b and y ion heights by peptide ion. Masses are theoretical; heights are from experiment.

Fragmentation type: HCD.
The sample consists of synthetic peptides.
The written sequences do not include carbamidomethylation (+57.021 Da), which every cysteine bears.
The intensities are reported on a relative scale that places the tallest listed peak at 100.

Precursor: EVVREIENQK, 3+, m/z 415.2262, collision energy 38
138.089   20 y2++ | 147.113   100 y1+ | 195.111   19 y3++ | 275.171   33 y2+ | 389.214   29 y3+ | 458.746   11 y7++
484.288   10 b4+ | 508.280   15 y8++ | 518.257   40 y4+ | 726.414   9 b6+ | 760.384   10 y6+

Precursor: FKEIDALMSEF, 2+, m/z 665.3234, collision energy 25
166.086   100 y1+ | 276.171   18 b2+ | 295.129   22 y2+ | 352.684   1 b6++ | 382.161   35 y3+ | 405.213   10 b3+
409.226   7 b7++ | 474.747   7 b8++ | 513.201   26 y4+ | 518.297   18 b4+ | 582.784   5 b10++ | 626.285   10 y5+
633.324   20 b5+ | 697.323   3 y6+ | 704.361   30 b6+ | 812.349   2 y7+ | 817.445   80 b7+ | 925.434   1 y8+
948.486   71 b8+ | 1035.518   33 b9+ | 1054.476   1 y9+ | 1164.561   41 b10+ | 1182.571   3 y10+

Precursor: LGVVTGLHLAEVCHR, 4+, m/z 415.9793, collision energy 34
156.593   1 y2++ | 171.113   15 b2+ | 175.119   25 y1+ | 236.608   2 y3++ | 270.181   4 b3+ | 286.142   3 y4++
312.178   13 y2+ | 341.171   3 y8+++ | 350.663   1 y5++ | 378.866   1 y9+++ | 386.182   2 y6++ | 397.873   1 y10+++
431.556   3 y11+++ | 442.724   3 y7++ | 464.579   1 y12+++ | 472.209   24 y3+ | 511.253   56 y8++ | 567.795   5 y9++
571.277   24 y4+ | 595.351   1 b12++ | 596.306   18 y10++ | 646.830   52 y11++ | 696.364   26 y12++ | 700.320   28 y5+
771.357   100 y6+ | 777.462   1 b8+ | 884.441   68 y7+ | 1021.500   17 y8+ | 1134.584   1 y9+ | 1191.605   2 y10+

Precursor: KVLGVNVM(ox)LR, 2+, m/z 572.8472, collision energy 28
175.119   7 y1+ | 228.171   23 b2+ | 288.203   2 y2+ | 341.255   17 b3+ | 374.213   1 y6++ | 398.276   3 b4+
435.238   5 y3+ | 459.266   9 y8++ | 497.345   10 b5+ | 508.800   2 y9++ | 534.307   5 y4+ | 611.388   1 b6+
648.350   22 y5+ | 710.456   1 b7+ | 747.418   9 y6+ | 804.440   54 y7+ | 857.491   1 b8+ | 917.524   100 y8+
970.575   1 b9+ | 1016.592   33 y9+

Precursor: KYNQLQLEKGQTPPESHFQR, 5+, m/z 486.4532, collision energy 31
136.074   11 imm. Y | 175.119   14 y1+ | 267.637   5 b4++ | 292.166   2 b2+ | 294.156   7 y4++ | 303.178   4 y2+
324.179   3 b5++ | 333.167   4 y8+++ | 337.672   12 y5++ | 406.208   9 b3+ | 450.246   17 y3+ | 450.720   33 y7++
471.241   23 y12+++ | 499.246   100 y8++ | 514.255   9 y13+++ | 534.267   40 b4+ | 549.770   8 y9++ | 551.950   31 y14+++
587.305   8 y4+ | 594.636   5 y15+++ | 632.331   4 y16+++ | 642.310   9 y11++ | 647.351   15 b5+ | 674.337   17 y5+
706.357   12 y12++ | 767.385   3 y19+++ | 770.879   5 y13++ | 775.410   10 b6+ | 803.379   8 y6+ | 900.432   28 y7+
997.485   15 y8+

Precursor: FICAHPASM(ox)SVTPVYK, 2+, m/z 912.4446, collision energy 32
147.113   26 y1+ | 261.160   18 b2+ | 310.176   96 y2+ | 409.245   6 y3+ | 421.190   36 b3+ | 492.228   20 b4+
506.297   100 y4+ | 607.345   25 y5+ | 629.286   69 b5+ | 666.834   8 y12++ | 782.368   21 y14++ | 797.376   11 b7+
884.408   10 b8+ | 1118.476   7 b10+ | 1195.603   60 y11+ | 1217.544   10 b11+ | 1318.592   16 b12+ | 1514.713   12 b14+

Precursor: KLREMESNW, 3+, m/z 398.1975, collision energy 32
205.097   100 y1+ | 329.689   15 b5++ | 394.210   46 b6++ | 398.287   32 b3+ | 437.726   45 b7++ | 494.748   43 b8++
527.330   25 b4+ | 658.370   36 b5+ | 787.413   61 b6+ | 874.445   35 b7+

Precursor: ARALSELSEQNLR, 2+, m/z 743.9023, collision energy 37
175.119   87 y1+ | 228.146   37 b2+ | 288.203   18 y2+ | 299.183   13 b3+ | 371.216   2 b7++ | 402.246   10 y3+
412.267   12 b4+ | 414.732   2 b8++ | 479.254   7 b9++ | 499.299   9 b5+ | 530.305   57 y4+ | 628.341   62 b6+
630.333   3 y11++ | 659.347   19 y5+ | 708.384   8 y12++ | 741.425   39 b7+ | 746.379   63 y6+ | 828.457   28 b8+
859.463   74 y7+ | 957.500   69 b9+ | 988.506   39 y8+ | 1075.538   100 y9+ | 1085.559   29 b10+ | 1188.622   35 y10+
1199.601   38 b11+ | 1259.659   72 y11+ | 1312.686   11 b12+

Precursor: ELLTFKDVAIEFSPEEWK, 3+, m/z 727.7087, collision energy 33
147.113   18 y1+ | 243.134   44 b2+ | 333.192   41 y2+ | 344.669   23 y5++ | 356.218   11 b3+ | 388.185   4 y6++
457.266   4 b4+ | 462.235   16 y3+ | 688.330   100 y5+ | 847.456   21 b7+ | 922.430   60 y7+ | 946.524   16 b8+
1017.562   40 b9+ | 1051.473   47 y8+ | 1130.646   4 b10+ | 1164.557   14 y9+ | 1235.594   7 y10+

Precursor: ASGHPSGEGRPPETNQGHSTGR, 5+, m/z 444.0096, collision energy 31
159.076   10 b2+ | 175.119   10 y1+ | 216.098   3 b3+ | 232.140   3 y2+ | 279.143   14 y5++ | 307.654   6 y6++
333.188   6 y3+ | 353.157   4 b4+ | 420.220   42 y4+ | 427.537   4 y12+++ | 479.228   4 y9++ | 498.578   10 y14+++
537.242   37 b6+ | 557.279   16 y5+ | 560.600   12 y16+++ | 589.610   21 y17+++ | 592.276   3 y11++ | 614.300   22 y6+
621.961   100 y18+++ | 640.803   19 y12++ | 742.359   6 y7+ | 747.364   17 y14++ | 811.885   4 y15++ | 840.396   35 y16++
883.912   78 y17++ | 1280.598   5 y12+

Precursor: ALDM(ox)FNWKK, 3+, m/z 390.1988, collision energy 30
147.113   73 y1+ | 185.128   35 b2+ | 275.208   42 y2+ | 300.155   5 b3+ | 361.703   9 y5++ | 435.221   38 y6++
461.287   30 y3+ | 492.734   71 y7++ | 549.276   17 y8++ | 575.330   53 y4+ | 722.398   100 y5+ | 869.434   14 y6+
984.461   16 y7+